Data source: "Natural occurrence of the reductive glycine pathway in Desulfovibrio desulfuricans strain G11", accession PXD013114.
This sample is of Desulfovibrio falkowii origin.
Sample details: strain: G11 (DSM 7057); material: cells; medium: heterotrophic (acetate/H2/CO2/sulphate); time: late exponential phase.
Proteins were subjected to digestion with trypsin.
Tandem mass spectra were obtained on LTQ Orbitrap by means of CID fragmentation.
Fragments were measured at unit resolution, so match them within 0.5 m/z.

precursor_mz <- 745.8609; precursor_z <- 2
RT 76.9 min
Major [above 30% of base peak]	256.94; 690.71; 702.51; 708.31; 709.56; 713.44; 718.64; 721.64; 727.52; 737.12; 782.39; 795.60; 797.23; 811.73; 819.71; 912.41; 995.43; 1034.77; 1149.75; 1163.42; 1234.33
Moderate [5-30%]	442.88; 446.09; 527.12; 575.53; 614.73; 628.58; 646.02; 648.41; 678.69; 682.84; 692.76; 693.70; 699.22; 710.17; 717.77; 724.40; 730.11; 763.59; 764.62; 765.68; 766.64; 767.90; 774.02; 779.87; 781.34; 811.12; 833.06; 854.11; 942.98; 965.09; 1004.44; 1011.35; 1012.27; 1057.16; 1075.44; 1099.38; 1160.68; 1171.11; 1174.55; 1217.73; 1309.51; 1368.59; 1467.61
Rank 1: NAAAENTLMEEVAK
How sure: 90%
Lower-ranked matches: none found
Molecular formula: C61H103N17O24S
Mass error: -0.7 ppm
Intensity explained: 12%
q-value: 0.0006
Protein: CBS domain-containing protein (Defa_02760, A0ABQ0E4Y0)
Explained peaks: 1163.42 = y10+ | 256.94 = b3+ | 1234.33 = y11+ | 737.12 = precursor-H2O++ | 446.09 = y4+ | 1174.55 = b11+